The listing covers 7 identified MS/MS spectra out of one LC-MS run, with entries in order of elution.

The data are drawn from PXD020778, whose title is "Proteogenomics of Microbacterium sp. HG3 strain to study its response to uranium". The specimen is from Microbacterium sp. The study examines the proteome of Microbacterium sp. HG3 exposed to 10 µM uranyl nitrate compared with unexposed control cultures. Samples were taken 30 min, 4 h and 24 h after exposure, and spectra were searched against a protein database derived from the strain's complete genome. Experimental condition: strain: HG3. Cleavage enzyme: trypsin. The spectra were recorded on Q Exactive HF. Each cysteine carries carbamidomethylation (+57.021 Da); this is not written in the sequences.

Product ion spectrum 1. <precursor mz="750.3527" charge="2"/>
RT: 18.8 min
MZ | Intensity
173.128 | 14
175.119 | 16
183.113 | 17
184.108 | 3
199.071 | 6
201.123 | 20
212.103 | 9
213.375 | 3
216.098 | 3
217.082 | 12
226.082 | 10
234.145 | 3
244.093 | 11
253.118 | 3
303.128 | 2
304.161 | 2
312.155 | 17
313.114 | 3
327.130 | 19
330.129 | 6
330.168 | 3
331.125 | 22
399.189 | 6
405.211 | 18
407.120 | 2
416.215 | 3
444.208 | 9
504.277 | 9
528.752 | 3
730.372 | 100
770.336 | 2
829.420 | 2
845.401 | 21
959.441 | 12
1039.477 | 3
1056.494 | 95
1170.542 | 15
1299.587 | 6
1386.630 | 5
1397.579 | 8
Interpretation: ISENPNDPEVTER, 0.99
Calculated mass: 1498.6900 Da | Explained intensity: 93%
Fragment annotation: 173.128 -> a2, 175.119 -> y1, 183.113 -> b2-H2O, 184.108 -> int(NP-CO), 199.071 -> int(SE-H2O), 201.123 -> b2, 212.103 -> int(NP), 216.098 -> int(EN-CO), 217.082 -> int(SE), 226.082 -> int(EN-H2O), 244.093 -> int(EN), 304.161 -> y2, 312.155 -> b3-H2O, 313.114 -> int(SEN-H2O), 327.130 -> int(PND), 330.168 -> b3, 331.125 -> int(SEN), 405.211 -> y3, 416.215 -> a4, 444.208 -> b4, 504.277 -> y4, 528.752 -> y9++, 730.372 -> y6, 770.336 -> b7, 845.401 -> y7, 959.441 -> y8, 1039.477 -> y9-NH3, 1056.494 -> y9, 1170.542 -> y10, 1299.587 -> y11, 1386.630 -> y12

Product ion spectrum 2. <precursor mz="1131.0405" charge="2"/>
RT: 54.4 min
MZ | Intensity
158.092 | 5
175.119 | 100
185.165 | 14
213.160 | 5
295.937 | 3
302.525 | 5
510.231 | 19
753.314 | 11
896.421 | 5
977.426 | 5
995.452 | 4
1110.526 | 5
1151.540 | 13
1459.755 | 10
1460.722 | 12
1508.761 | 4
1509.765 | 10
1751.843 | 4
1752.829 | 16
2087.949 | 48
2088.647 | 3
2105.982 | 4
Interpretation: IVEEGGPELADRLENEGYDR, 0.90
Calculated mass: 2260.0608 Da | Explained intensity: 64%
Fragment annotation: 158.092 -> y1-NH3, 175.119 -> y1, 185.165 -> a2, 213.160 -> b2, 510.231 -> y4, 753.314 -> y6, 896.421 -> b17-NH3++, 977.426 -> y8-H2O, 995.452 -> y8, 1110.526 -> b11, 1151.540 -> y9, 1508.761 -> b14, 1751.843 -> b16

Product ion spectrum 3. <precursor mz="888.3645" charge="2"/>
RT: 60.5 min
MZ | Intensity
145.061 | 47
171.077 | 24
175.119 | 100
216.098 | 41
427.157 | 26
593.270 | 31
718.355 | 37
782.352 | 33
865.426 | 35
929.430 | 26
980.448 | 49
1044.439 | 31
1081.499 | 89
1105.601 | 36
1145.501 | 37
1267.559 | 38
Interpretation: SGAGGDDATDFAEM[Oxidation]LM[Oxidation]R, 0.90
Calculated mass: 1774.7138 Da | Explained intensity: 87%
Fragment annotation: 145.061 -> b2, 175.119 -> y1, 216.098 -> b3, 427.157 -> b6-H2O, 718.355 -> y6-CH4SO, 782.352 -> y6, 865.426 -> y7-CH4SO, 929.430 -> y7, 980.448 -> y8-CH4SO, 1044.439 -> y8, 1081.499 -> y9-CH4SO, 1145.501 -> y9, 1267.559 -> y11-CH4SO

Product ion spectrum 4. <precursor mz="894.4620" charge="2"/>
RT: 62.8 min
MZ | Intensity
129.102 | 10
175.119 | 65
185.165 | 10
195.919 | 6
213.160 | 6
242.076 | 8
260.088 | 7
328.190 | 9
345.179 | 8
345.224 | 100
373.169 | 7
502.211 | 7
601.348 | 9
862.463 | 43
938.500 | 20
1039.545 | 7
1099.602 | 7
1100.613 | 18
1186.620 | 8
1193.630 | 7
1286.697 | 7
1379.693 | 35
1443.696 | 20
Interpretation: VLDWAM[Oxidation]TPERLDAVR, 0.90
Calculated mass: 1786.9036 Da | Explained intensity: 75%
Fragment annotation: 175.119 -> y1, 185.165 -> a2, 213.160 -> b2, 328.190 -> b3, 345.224 -> y3, 862.463 -> precursor-CH4SO++, 938.500 -> y8-NH3, 1039.545 -> y9-NH3, 1379.693 -> b12-CH4SO, 1443.696 -> b12

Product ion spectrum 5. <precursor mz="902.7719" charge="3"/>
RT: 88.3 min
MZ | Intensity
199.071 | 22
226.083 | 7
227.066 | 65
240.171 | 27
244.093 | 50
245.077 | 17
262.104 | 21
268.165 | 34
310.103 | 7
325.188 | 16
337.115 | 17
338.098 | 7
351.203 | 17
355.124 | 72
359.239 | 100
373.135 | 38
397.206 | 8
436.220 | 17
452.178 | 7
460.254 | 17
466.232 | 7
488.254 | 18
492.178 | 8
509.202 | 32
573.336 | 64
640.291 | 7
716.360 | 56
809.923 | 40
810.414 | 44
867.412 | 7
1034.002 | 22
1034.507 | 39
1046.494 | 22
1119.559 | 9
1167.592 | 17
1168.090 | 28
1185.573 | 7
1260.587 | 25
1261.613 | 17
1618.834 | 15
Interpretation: EDQPGLGYLDPVTGDRTGFDVDIAR, 0.90
Calculated mass: 2705.2933 Da | Explained intensity: 66%
Fragment annotation: 227.066 -> b2-H2O, 244.093 -> int(DQ), 245.077 -> b2, 268.165 -> int(PGL), 325.188 -> int(PGLG), 355.124 -> b3-H2O, 359.239 -> y3, 373.135 -> b3, 452.178 -> b4-H2O, 488.254 -> y9-H2O++, 509.202 -> b5-H2O, 573.336 -> y5, 640.291 -> b6, 809.923 -> y15++, 867.412 -> y16++, 1034.002 -> y19++, 1034.507 -> y19++ isotope, 1167.592 -> y22++, 1168.090 -> y22++ isotope, 1618.834 -> y15

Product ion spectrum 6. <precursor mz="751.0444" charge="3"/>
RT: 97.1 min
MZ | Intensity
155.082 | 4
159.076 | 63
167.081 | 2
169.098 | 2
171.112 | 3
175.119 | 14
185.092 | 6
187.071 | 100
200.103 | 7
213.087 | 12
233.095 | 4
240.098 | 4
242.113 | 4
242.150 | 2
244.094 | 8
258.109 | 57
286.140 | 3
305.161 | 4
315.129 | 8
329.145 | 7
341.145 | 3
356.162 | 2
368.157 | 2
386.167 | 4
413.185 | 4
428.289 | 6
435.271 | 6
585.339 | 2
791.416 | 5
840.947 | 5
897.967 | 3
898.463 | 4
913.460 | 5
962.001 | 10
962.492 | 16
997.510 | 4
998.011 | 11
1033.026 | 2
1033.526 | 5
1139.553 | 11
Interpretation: DAAAGADVALTRPEWYELFR, 0.90
Calculated mass: 2250.1069 Da | Explained intensity: 79%
Fragment annotation: 159.076 -> a2, 171.112 -> int(VA), 175.119 -> y1, 187.071 -> b2, 200.103 -> int(AAG), 240.098 -> b3-H2O, 244.094 -> int(GAD), 258.109 -> b3, 286.140 -> int(ADV), 305.161 -> y2-NH3, 315.129 -> int(AGAD), 329.145 -> b4, 368.157 -> b5-H2O, 386.167 -> b5, 413.185 -> int(PEW), 435.271 -> y3, 897.967 -> y14++, 898.463 -> y14++ isotope, 913.460 -> y6, 962.001 -> y16++, 997.510 -> y17++, 1033.026 -> y18++, 1139.553 -> y8

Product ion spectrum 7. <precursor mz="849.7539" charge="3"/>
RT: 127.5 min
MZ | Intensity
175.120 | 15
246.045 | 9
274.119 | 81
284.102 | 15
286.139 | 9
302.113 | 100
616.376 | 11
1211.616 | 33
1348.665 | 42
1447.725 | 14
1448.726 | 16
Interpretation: DWLTEAGVEVVHADFFDTLQVR, 0.90
Calculated mass: 2546.2442 Da | Explained intensity: 97%
Fragment annotation: 175.120 -> y1, 274.119 -> a2, 284.102 -> b2-H2O, 286.139 -> int(GVE), 302.113 -> b2, 616.376 -> y5, 1211.616 -> y10, 1348.665 -> y11, 1447.725 -> y12, 1448.726 -> y12 isotope